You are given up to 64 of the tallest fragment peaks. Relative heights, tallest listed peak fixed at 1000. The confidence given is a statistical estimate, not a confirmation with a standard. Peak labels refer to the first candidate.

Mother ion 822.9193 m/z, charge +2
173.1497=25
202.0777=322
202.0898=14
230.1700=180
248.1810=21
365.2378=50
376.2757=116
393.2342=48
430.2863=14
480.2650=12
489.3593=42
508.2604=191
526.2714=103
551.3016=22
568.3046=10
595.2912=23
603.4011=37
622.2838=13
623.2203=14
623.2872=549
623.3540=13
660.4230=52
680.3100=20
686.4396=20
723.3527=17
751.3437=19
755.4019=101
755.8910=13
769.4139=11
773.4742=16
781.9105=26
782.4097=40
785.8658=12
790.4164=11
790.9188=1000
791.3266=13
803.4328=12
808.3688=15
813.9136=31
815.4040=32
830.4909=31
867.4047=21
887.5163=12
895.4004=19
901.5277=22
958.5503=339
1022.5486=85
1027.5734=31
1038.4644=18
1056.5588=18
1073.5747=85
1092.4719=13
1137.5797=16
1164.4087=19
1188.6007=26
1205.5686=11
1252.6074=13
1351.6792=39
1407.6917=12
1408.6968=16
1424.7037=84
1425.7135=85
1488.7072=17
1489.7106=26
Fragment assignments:
y(1): 376.28
y(2): 489.36
y(3): 603.40
y(8): 1022.55
y(9): 1137.58
y(10): 1252.61
b(1): 393.23
b(2): 508.26
b(3): 623.29
b(4): 680.31
b(5): 751.34
b(6): 808.37
b(7): 895.40
y(4)-CH4SO: 686.44
y(5)-CH4SO: 773.47
y(6)-CH4SO: 830.49
y(7)-CH4SO: 901.53
y(8)-CH4SO: 958.55
y(9)-CH4SO: 1073.57
y(10)-CH4SO: 1188.60
b(9)-CH4SO: 1092.47
b(10)-CH4SO: 1205.57
a(1): 365.24
a(2): 480.27
a(3): 595.29
a(5): 723.35
a(7): 867.40
p-CH4SO++: 790.92
p-H2O++: 813.91
cleaved tag: 230.17
Assignment: (+229.16)-YDN(+0.98)GAGSM(+15.99)NLK(+229.16)
Chance of being right: 99%
Mods: a TMT 6/10/11-plex tag on the N-terminus, deamidation on N3, oxidation on M8 and a TMT 6/10/11-plex tag on K11
Formula: C64[13C]8H115N15[15N]2O24S
Bonds covered: 10 of 10
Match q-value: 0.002
Observed mass: 1643.824 Da

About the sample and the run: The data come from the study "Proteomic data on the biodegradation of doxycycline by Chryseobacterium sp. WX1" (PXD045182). Taxonomy: Chryseobacterium sp. P567. Digestion protease: trypsin. MS instrument: Orbitrap Exploris 480 | fragmentation: HCD.